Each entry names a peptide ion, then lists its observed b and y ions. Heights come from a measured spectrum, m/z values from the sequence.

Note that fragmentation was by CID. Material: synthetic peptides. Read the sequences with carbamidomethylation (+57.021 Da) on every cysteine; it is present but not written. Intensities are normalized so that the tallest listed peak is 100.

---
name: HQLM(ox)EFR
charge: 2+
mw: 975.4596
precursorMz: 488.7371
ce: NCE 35
ions:
  175.119: 5  # y1
  266.125: 39  # b2
  299.636: 2  # y4++
  322.187: 98  # y2
  379.209: 14  # b3
  420.208: 11  # y6++
  451.230: 5  # y3
  526.244: 3  # b4
  598.265: 14  # y4
  655.287: 66  # b5
  711.349: 100  # y5
  802.355: 6  # b6
  839.408: 61  # y6

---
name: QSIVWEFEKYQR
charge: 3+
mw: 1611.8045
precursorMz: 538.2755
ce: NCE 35
ions:
  435.727: 7  # y6++
  500.248: 25  # y7++
  593.288: 100  # y8++
  594.336: 18  # y4
  642.822: 29  # y9++
  699.364: 11  # y10++
  743.372: 4  # b6

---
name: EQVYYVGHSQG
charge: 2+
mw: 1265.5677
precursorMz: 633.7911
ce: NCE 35
ions:
  258.108: 8  # b2
  291.130: 4  # y3
  357.177: 8  # b3
  428.189: 6  # y4
  455.706: 3  # y8++
  485.210: 100  # y5
  505.241: 9  # y9++
  520.240: 6  # b4
  532.246: 6  # b9++
  569.270: 4  # y10++
  584.279: 70  # y6
  596.275: 18  # b10++
  683.304: 7  # b5
  747.342: 72  # y7
  782.372: 14  # b6
  839.393: 3  # b7
  910.405: 56  # y8
  976.452: 3  # b8
  1009.474: 27  # y9
  1063.484: 2  # b9

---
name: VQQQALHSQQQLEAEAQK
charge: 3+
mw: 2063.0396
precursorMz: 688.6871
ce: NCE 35
ions:
  228.134: 9  # b2
  346.208: 5  # y3
  356.193: 6  # b3
  394.711: 2  # y7++
  458.740: 3  # y8++
  475.251: 6  # y4
  484.251: 2  # b4
  510.765: 8  # b9++
  522.770: 3  # y9++
  546.288: 20  # y5
  555.289: 7  # b5
  574.794: 13  # b10++
  586.799: 4  # y10++
  630.315: 11  # y11++
  638.823: 38  # b11++
  668.373: 6  # b6
  675.331: 31  # y6
  695.365: 2  # b12++
  698.844: 4  # y12++
  755.386: 7  # y13++
  759.887: 17  # b13++
  788.415: 22  # y7
  790.905: 4  # y14++
  795.405: 9  # b14++
  805.432: 4  # b7
  854.934: 27  # y15++
  859.926: 7  # b15++
  892.464: 1  # b8
  895.445: 5  # b16++
  916.473: 9  # y8
  918.964: 100  # y16++
  959.474: 14  # b17++
  982.993: 2  # y17++
  1020.522: 9  # b9
  1044.532: 4  # y9
  1148.581: 2  # b10
  1172.591: 1  # y10

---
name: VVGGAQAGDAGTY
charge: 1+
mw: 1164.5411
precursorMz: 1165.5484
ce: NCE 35
ions:
  384.224: 2  # b5
  512.283: 7  # b6
  583.236: 31  # y6
  640.341: 14  # b8
  654.273: 23  # y7
  755.368: 59  # b9
  782.332: 19  # y8
  826.405: 82  # b10
  853.369: 8  # y9
  883.427: 30  # b11
  910.390: 8  # y10
  967.412: 100  # y11
  984.474: 82  # b12
  1066.480: 4  # y12

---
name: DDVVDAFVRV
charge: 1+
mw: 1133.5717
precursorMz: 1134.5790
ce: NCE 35
ions:
  520.324: 2  # y4
  591.361: 70  # y5
  615.262: 2  # b6
  706.388: 4  # y6
  762.330: 3  # b7
  805.457: 11  # y7
  861.399: 2  # b8
  904.525: 100  # y8
  1017.500: 15  # b9
  1019.552: 66  # y9

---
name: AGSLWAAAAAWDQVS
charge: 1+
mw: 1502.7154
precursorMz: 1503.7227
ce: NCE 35
ions:
  586.298: 2  # b6
  657.336: 2  # b7
  728.373: 8  # b8
  776.357: 2  # y7
  799.410: 13  # b9
  847.394: 3  # y8
  870.447: 20  # b10
  918.432: 3  # y9
  989.469: 3  # y10
  1056.526: 19  # b11
  1171.553: 12  # b12
  1175.548: 4  # y11
  1288.632: 1  # y12
  1299.612: 21  # b13
  1398.680: 100  # b14

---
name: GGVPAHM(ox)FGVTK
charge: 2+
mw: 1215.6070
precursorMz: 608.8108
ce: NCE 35
ions:
  248.160: 2  # y2
  418.210: 7  # y7++
  502.255: 100  # y9++
  519.267: 3  # b6
  551.319: 11  # y5
  551.789: 5  # y10++
  580.300: 2  # y11++
  698.354: 3  # y6
  813.371: 2  # b8
  835.413: 4  # y7
  906.450: 3  # y8
  969.461: 4  # b10
  1003.503: 11  # y9
  1070.509: 2  # b11

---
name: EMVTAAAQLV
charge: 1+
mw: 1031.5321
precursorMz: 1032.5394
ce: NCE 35
ions:
  501.303: 1  # y5
  532.244: 1  # b5
  572.340: 3  # y6
  603.281: 7  # b6
  673.388: 4  # y7
  674.318: 12  # b7
  802.376: 22  # b8
  915.460: 100  # b9

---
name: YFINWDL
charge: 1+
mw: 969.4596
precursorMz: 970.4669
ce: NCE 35
ions:
  311.139: 8  # b2
  424.223: 7  # b3
  433.208: 4  # y3
  538.266: 23  # b4
  547.251: 22  # y4
  660.335: 18  # y5
  724.345: 91  # b5
  807.404: 3  # y6
  839.372: 100  # b6

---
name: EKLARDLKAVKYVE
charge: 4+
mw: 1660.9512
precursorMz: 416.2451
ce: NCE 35
ions:
  129.576: 8  # b2++
  148.060: 13  # y1
  200.127: 1  # b5+++
  247.129: 1  # y2
  299.687: 2  # b5++
  319.181: 6  # y5++
  342.542: 6  # b9+++
  354.700: 6  # y6++
  355.538: 3  # y9+++
  357.201: 65  # b6++
  371.229: 3  # b3
  375.564: 6  # b10+++
  407.571: 22  # y10+++
  418.747: 1  # y7++
  431.250: 2  # y11+++
  442.266: 3  # b4
  468.945: 14  # y12+++
  472.617: 15  # b12+++
  475.289: 98  # y8++
  477.790: 29  # b8++
  505.640: 100  # b13+++
  511.643: 5  # y13+++
  513.309: 10  # b9++
  532.803: 1  # y9++
  538.287: 11  # y4
  562.843: 5  # b10++
  598.367: 1  # b5
  626.890: 7  # b11++
  637.356: 7  # y5
  708.393: 18  # y6
  713.394: 5  # b6
  826.478: 2  # b7

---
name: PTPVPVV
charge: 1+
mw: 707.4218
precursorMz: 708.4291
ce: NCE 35
ions:
  296.160: 6  # b3
  314.207: 78  # y3
  395.229: 93  # b4
  413.276: 1  # y4
  492.282: 7  # b5
  510.329: 100  # y5
  591.350: 23  # b6
  611.376: 5  # y6